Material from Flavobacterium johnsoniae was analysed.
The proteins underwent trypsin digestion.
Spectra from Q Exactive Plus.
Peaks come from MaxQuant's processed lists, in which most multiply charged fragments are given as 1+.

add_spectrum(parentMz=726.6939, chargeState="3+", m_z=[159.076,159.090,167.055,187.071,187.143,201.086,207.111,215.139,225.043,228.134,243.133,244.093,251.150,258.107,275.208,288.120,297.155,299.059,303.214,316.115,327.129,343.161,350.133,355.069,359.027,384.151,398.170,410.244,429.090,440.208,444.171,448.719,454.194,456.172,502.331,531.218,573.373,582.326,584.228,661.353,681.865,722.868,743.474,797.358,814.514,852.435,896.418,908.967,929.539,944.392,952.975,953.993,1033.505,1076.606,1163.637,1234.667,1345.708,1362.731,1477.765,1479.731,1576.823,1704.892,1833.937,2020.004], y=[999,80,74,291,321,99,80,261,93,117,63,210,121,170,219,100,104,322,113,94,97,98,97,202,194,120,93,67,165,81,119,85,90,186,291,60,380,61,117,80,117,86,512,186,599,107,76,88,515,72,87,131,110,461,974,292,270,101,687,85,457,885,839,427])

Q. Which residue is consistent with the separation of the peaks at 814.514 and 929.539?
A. The gap equals 115.025 and corresponds to aspartate (D), which has a residue mass of 115.027.

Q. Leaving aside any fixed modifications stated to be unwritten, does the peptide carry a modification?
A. Yes, it is modified: deamidation on N3.

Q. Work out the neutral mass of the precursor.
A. Take the m/z, subtract 1.00728, multiply what remains by 3, and you get 2177.060 Da.

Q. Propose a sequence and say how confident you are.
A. GTN[+0.9840]AEGAVDQASFDAGIANIKK [0.98]

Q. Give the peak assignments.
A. 159.08 (b2), 1163.64 (y11), 1704.89 (y17), 1833.94 (y18), 1477.77 (y14), 814.51 (y8), 929.54 (y9), 743.47 (y7), 1076.61 (y10), 1576.82 (y15), 2020.00 (y20), 573.37 (y5), 1234.67 (y12), 187.07 (internal N[+0.9840]A), 502.33 (y4), 1345.71 (y13-NH3), 275.21 (y2), 244.09 (internal DQ), 456.17 (b5-H2O), 258.11 (internal AEG), 228.13 (internal NI), 584.23 (b7-H2O), 681.87 (y13++), 1362.73 (y13), 288.12 (internal TN[+0.9840]A), 201.09 (internal AE), 343.16 (internal VDQ), 350.13 (internal SFD), 327.13 (b4-H2O), 316.12 (internal N[+0.9840]AE), 908.97 (y18-NH3++), 952.98 (y19++), 944.39 (b10), 582.33 (y11++)